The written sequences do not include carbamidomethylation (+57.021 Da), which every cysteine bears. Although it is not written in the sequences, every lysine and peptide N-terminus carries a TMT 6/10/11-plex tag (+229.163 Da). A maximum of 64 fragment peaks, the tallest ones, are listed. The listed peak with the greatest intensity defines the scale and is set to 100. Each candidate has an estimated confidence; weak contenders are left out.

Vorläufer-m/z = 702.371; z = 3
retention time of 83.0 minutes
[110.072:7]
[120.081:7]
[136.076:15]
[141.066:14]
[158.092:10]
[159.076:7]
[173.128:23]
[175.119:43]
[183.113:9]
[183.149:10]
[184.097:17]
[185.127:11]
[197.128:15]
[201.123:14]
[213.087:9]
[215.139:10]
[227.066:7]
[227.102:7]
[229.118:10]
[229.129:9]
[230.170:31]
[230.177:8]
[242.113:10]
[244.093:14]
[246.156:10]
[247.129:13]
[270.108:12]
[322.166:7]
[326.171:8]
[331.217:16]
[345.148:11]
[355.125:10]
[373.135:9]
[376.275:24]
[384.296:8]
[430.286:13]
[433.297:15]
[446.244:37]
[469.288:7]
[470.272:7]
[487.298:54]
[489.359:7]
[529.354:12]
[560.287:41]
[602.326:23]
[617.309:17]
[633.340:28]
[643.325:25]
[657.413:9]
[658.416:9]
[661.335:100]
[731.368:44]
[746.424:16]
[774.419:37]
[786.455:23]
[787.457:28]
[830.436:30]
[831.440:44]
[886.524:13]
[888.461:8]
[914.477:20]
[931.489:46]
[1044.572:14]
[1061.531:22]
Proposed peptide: TDNTLGTEITVEDQLAR (confidence 0.99)
Molecular formula: C85[13C]4H150N23[15N]O34; Theoretical neutral mass: 2104.0851 Da; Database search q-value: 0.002; Termini: one end was not made by the enzyme
Fragment assignments:
[110.072:7] ?
[120.081:7] ?
[136.076:15] ?
[141.066:14] GT-H2O internal
[158.092:10] y1-NH3
[159.076:7] GT internal
[173.128:23] TV-CO internal
[175.119:43] y1
[183.113:9] TV-H2O internal
[183.149:10] ?
[184.097:17] ?
[185.127:11] LA internal
[197.128:15] TL-H2O internal
[201.123:14] TV internal
[213.087:9] ?
[215.139:10] TL internal
[227.066:7] ?
[227.102:7] ?
[229.118:10] VE internal
[229.129:9] y2-NH3
[230.170:31] cleaved tag
[230.177:8] ?
[242.113:10] ?
[244.093:14] DQ internal
[246.156:10] y2
[247.129:13] ?
[270.108:12] ?
[322.166:7] ?
[326.171:8] ?
[331.217:16] b1
[345.148:11] ?
[355.125:10] EDQ-H2O internal
[373.135:9] EDQ internal
[376.275:24] ?
[384.296:8] ?
[430.286:13] ?
[433.297:15] ?
[446.244:37] b2
[469.288:7] y4-H2O
[470.272:7] y4-NH3
[487.298:54] y4
[489.359:7] ?
[529.354:12] ?
[560.287:41] b3
[602.326:23] y5
[617.309:17] ?
[633.340:28] a4
[643.325:25] b4-H2O
[657.413:9] ?
[658.416:9] ?
[661.335:100] b4
[731.368:44] y6
[746.424:16] a5
[774.419:37] b5
[786.455:23] ?
[787.457:28] ?
[830.436:30] y7
[831.440:44] b6
[886.524:13] ?
[888.461:8] ?
[914.477:20] b7-H2O
[931.489:46] y8
[1044.572:14] y9
[1061.531:22] b8

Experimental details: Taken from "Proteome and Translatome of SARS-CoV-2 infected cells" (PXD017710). organism=Homo sapiens. The sample: run type: fraction series; material: cells; fraction: 1. The digestion used trypsin. Run on Q Exactive HF, fragmented with HCD.